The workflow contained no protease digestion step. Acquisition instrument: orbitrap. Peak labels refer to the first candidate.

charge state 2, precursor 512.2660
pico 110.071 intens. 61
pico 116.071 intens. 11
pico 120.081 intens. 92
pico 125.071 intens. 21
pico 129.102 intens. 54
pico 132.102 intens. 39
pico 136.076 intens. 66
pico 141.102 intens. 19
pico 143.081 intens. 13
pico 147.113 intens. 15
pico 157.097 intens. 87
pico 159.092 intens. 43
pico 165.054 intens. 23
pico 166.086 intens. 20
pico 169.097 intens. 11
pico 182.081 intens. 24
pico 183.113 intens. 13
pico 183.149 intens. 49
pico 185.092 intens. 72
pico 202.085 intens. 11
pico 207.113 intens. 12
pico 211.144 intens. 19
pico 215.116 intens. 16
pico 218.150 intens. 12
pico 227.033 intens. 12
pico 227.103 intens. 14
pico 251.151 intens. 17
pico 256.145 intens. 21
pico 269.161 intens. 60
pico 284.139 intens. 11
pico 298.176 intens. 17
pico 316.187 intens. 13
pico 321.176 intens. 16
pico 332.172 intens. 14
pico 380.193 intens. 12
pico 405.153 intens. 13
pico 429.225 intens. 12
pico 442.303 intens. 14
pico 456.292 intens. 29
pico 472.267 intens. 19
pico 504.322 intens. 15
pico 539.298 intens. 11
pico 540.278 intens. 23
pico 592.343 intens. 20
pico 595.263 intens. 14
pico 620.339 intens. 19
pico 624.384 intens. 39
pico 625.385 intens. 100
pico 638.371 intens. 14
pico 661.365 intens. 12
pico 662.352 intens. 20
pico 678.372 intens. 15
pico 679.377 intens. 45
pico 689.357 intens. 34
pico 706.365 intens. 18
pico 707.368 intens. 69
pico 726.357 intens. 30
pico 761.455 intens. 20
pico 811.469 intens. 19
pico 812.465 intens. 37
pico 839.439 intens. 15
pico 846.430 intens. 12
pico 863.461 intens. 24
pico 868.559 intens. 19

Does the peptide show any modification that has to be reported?
Nope.

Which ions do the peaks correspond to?
- y1 +L, 132.102
- y2 +H, 269.161
- y5 +AAE, 540.278
- y6 +W, 726.357
- y7 +L, 839.439
- b2 +SP, 185.092
- b3 +L, 298.176
- y2-H2O, 251.151
- y3-H2O, 380.193
- a2, 157.097
- int. PLWAA, 539.298
- Imm-H, 110.071
- Imm-W, 159.092

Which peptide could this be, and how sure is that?
SPLWAAEHL
Certainty: 0.99

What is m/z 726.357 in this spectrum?
The identity of the m/z 726.357 peak is y6: the last 6 residues (WAAEHL), charge 1+.

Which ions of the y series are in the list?
y1, y2, y5, y6 and y7.